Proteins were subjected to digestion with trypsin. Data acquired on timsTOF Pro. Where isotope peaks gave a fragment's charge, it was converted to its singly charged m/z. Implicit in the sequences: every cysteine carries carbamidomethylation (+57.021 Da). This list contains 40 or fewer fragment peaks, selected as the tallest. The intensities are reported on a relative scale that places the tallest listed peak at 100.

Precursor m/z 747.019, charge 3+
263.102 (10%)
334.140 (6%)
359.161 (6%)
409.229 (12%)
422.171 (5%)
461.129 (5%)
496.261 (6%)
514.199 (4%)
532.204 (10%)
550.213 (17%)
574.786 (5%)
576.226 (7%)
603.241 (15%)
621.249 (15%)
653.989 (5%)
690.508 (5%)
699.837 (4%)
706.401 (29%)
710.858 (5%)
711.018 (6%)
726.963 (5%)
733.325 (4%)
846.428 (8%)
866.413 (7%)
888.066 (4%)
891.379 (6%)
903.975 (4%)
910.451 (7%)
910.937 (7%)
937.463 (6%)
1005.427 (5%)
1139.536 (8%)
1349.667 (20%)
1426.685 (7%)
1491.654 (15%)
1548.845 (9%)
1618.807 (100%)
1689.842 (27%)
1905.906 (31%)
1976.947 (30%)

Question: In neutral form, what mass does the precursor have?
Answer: Result 2238.035 Da; calc: (m/z − 1.00728) × 3.

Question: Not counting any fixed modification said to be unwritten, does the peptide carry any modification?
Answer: The answer is no.

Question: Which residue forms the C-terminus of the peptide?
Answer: R, that is, arginine.

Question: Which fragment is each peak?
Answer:
- b2, 263.10
- b3, 334.14
- y3, 409.23
- y4, 496.26
- b5-H2O, 532.20
- b5, 550.21
- b6-H2O, 603.24
- b6, 621.25
- y6, 706.40
- y13^2+, 710.86
- y7, 866.41
- y8, 937.46
- y10, 1139.54
- y12, 1349.67
- y15, 1618.81
- y16, 1689.84
- y18, 1905.91
- y19, 1976.95

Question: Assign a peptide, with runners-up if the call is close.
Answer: DFASEAPTAPLSDACPLSPHR
Confidence: very strong
Close rivals: none in contention